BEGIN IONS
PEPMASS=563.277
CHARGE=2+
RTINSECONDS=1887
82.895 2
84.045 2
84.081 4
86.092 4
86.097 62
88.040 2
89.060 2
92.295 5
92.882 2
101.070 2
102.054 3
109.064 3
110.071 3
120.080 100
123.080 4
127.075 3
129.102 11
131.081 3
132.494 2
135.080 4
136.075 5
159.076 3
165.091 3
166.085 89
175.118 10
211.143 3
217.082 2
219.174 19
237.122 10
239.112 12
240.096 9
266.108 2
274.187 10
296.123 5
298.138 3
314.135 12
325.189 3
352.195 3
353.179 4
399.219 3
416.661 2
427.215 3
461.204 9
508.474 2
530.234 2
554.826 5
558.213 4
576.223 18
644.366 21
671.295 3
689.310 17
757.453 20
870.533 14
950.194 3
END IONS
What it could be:
- LPSEFDLSAF (high)
Calculated monoisotopic mass: 1124.5390 Da
Neutral mass: 1124.539 Da
Order taken from the database: L1-P2, S3-E4, F5-D6, L7-S8
Fragment matches:
  166.085 y1
  237.122 y2
  211.143 b2
  427.215 b4
  689.310 b6
  671.295 b6-H2O
  399.219 a4
  131.081 int. SA-CO
  159.076 int. SA
  217.082 int. SE
  296.123 int. PSE-H2O
  314.135 int. PSE
  576.223 int. PSEFD
  84.045 immonium E-H2O
  86.097 immonium L/I
  88.040 immonium D
  102.054 immonium E
  120.080 immonium F

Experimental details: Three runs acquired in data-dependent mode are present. Proteins were cut into peptides with trypsin. Fragmentation | HCD.